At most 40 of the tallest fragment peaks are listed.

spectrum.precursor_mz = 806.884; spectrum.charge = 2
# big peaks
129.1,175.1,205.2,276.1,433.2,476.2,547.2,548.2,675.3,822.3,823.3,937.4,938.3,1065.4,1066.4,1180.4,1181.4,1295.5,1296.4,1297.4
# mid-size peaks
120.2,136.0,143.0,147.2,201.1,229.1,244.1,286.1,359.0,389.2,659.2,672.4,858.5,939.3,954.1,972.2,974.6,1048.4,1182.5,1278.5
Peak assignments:
ion	m/z
y1 +R	175.1
y2 +T	276.1
y3 +L	389.2
y4 +S	476.2
y5 +A	547.2
y6 +Q	675.3
y7 +F	822.3
y8 +D	937.4
y9 +Q	1065.4
y10 +D	1180.4
y11 +D	1295.5
b2 +FG	205.2
b4 +ID	433.2
y11-NH3	1278.5
b6-NH3	659.2
b9-H2O	1048.4
y7 isotope	823.3
y10 isotope	1181.4
y11 isotope	1296.4
First choice: FGIDDQDFQASLTR
Confidence: 0.99
Alternatives: none in contention
Elemental formula: C70H105N19O25
Theoretical neutral mass: 1611.7529 Da
Intensity explained: 67%
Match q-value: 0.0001
From protein: Phosphatidylinositol 5-phosphate 4-kinase type-2 gamma (pip4k2c.L, A0A1L8HI43)
Location: 176-189
Protein's organism: Xenopus laevis
Observed mass: 1611.753 Da
Order not fixed by the main ion series: F1-G2

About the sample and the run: Sample: Xenopus laevis. Experimental condition: material: egg extract; extract: biotinylated H3.3 N-terminal tail peptide pull-down, streptavidin beads. Proteolysis: trypsin. Tandem mass spectra were obtained on Orbitrap Fusion by means of HCD fragmentation. Expect fragment mass errors of up to 0.5 m/z.